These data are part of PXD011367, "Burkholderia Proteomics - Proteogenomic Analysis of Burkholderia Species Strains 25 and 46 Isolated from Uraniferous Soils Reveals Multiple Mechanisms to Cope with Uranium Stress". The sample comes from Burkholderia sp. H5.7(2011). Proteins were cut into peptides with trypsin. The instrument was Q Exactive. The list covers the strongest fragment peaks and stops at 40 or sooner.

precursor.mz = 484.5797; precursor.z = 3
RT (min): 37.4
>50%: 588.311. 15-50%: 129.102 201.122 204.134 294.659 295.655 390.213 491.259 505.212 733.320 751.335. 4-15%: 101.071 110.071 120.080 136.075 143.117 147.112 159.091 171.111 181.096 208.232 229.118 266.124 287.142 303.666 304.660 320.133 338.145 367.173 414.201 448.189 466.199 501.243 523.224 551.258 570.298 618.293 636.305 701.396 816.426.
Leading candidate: EAHQGIDLPTWGK
Est. probability: 99%
Modifications: none; Error: -2.2 ppm; Intensity explained: 82%; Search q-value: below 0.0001; Precursor neutral mass: 1450.717 Da; Order taken from the database: E1-H3
Peak labels:
y1	147.112
y2	204.134
y3	390.213
y4	491.259
y5	588.311
y5^2+	294.659
y6	701.396
y7	816.426
b3	338.145
b4	466.199
b5	523.224
b6	636.305
b7	751.335
y1-H2O	129.102
y5-H2O	570.298
b3-H2O	320.133
b4-H2O	448.189
b5-H2O	505.212
b6-H2O	618.293
b7-H2O	733.320
int. GI-CO	143.117
int. GI	171.111
int. ID-CO	201.122
int. ID	229.118
int. HQ	266.124
imm(Q)	101.071
imm(H)	110.071
imm(W)	159.091